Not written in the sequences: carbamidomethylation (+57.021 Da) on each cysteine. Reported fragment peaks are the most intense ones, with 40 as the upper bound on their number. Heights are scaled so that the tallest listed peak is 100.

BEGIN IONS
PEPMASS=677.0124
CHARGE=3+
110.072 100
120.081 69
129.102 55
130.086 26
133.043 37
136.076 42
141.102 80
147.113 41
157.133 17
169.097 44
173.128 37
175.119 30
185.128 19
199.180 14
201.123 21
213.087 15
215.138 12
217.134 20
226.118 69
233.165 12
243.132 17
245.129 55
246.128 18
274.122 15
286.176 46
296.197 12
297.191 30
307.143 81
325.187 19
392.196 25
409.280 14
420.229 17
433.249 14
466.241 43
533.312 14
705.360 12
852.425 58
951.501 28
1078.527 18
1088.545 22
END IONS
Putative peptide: PAGVCLETLHVFGDLLCK
Reliability: 99%
Runners-up: -
Modifications: only the fixed ones
Molecular formula: C90H145N23O26S2
Theoretical neutral mass: 2028.0173 Da
Mass error: -0.9 ppm
Bonds covered: 11 of 17
Measured neutral mass: 2028.015 Da
Stretches of unproven order: P1-A2, C5-L9, G13-D14
Fragment ions: immonium H (110.072); immonium F (120.081); y(1)-H2O (129.102); y(1)-NH3 (130.086); immonium C(cam) (133.043); a(2) (141.102); y(1) (147.113); b(2) (169.097); int(TL) (215.138); b(3) (226.118); int(LE) (243.132); int(CL-CO) (246.128); int(CL) (274.122); a(4) (297.191); y(2) (307.143); b(4) (325.187); y(3) (420.229); y(4) (533.312); y(6) (705.360); y(7) (852.425); y(8) (951.501); b(10) (1078.527); y(9) (1088.545)

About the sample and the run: The study's record names Spodoptera frugiperda and Trichoplusia ni. Experimental condition: strain: Sf21; material: cells; extract: tryptic peptides, high pH reversed-phase prefractionated; method: MaxQuant Andromeda peak list, HCD FTMS. The peptides come from proteins digested with trypsin. Note that fragments of known charge are reported as if singly charged.